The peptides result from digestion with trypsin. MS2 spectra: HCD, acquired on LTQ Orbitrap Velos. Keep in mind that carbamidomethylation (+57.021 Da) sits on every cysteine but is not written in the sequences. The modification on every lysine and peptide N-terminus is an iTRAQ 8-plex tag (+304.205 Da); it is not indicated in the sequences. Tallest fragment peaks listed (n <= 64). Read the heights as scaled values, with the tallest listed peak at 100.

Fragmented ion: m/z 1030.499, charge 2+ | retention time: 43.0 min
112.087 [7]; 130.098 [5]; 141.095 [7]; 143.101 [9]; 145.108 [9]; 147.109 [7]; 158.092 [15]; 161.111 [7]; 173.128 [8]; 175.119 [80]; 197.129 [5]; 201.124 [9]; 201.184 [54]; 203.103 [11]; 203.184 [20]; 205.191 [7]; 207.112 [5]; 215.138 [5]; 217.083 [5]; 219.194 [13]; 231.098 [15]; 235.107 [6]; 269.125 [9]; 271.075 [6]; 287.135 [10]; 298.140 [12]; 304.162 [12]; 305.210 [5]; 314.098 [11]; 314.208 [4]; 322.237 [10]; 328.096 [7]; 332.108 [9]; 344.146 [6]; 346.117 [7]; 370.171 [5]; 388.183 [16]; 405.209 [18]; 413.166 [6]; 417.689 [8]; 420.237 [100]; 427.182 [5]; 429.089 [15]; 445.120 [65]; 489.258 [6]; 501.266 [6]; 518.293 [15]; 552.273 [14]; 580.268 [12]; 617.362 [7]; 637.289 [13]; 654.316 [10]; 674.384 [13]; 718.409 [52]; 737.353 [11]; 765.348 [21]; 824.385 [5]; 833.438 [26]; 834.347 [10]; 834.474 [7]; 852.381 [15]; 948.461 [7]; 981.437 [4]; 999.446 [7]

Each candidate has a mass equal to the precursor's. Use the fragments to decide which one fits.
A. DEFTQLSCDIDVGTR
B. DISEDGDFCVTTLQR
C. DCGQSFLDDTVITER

Result: C, DCGQSFLDDTVITER. Tally of matched b and y ions: 2 for A, 2 for B and 14 for C.

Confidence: secure
Peak assignments: 420.237 = b1, 175.119 = y1, 718.409 = y6, 833.438 = y7, 765.348 = b4, 405.209 = y3, 388.183 = y3-NH3, 231.098 = internal TE, 518.293 = y4, 158.092 = y1-NH3, 852.381 = b5, 552.273 = a2, 637.289 = b3, 580.268 = b2, 304.162 = y2, 203.103 = internal TE-CO, 737.353 = a4, 314.098 = internal DDT-H2O, 287.135 = y2-NH3, 332.108 = internal DDT, 201.124 = internal TV, 173.128 = internal TV-CO, 346.117 = internal CGQ, 999.446 = b6, 112.087 = imm. R-NH3, 617.362 = y5, 948.461 = y8, 501.266 = y4-NH3, 235.107 = internal SF, 344.146 = internal LDD, 217.083 = internal DT, 207.112 = internal SF-CO, 824.385 = a5, 215.138 = internal IT, 305.210 = cleaved tag, 197.129 = internal IT-H2O, 981.437 = b6-H2O, 314.208 = internal TVI